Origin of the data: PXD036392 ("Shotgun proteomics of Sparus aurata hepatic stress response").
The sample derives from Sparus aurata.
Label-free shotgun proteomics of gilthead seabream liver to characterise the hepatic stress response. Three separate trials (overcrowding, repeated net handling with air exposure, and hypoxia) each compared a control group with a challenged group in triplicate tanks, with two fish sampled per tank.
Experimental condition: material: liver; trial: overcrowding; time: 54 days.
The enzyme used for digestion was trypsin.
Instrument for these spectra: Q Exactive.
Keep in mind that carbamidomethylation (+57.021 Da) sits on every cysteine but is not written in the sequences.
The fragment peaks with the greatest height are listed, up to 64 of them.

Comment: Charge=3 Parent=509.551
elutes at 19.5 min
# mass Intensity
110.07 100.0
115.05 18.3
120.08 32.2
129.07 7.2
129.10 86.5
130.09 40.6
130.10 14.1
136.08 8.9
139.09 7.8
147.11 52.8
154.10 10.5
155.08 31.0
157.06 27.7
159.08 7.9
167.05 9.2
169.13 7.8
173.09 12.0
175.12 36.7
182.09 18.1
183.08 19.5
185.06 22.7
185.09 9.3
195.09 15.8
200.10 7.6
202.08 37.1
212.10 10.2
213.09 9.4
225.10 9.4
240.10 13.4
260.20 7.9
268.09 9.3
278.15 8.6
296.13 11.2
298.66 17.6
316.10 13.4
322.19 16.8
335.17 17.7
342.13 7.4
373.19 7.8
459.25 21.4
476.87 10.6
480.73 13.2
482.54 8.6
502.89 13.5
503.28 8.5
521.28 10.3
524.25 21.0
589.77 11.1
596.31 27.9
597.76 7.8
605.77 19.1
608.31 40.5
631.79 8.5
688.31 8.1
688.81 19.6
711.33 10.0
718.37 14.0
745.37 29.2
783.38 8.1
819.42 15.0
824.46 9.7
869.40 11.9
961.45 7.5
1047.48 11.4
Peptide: SNMM[+15.9949]SSQHSSVGMK
Certainty: 0.80
Other contenders: SNM[+15.9949]MSSQHSSVGMK (prob. 0.20)
Precursor neutral mass: 1525.631 Da
Fragment ions (top candidate):
imm. H 110.07
y1-H2O 129.10
y1-NH3 130.09
y1 147.11
b2-NH3 185.06
b2 202.08
y2 278.15
b3-NH3 316.10
y3 335.17
y7++ 373.19
y9++ 480.73
y5 521.28
y10++ 524.25
y11++ 597.76
y6 608.31
y7 745.37
y10 1047.48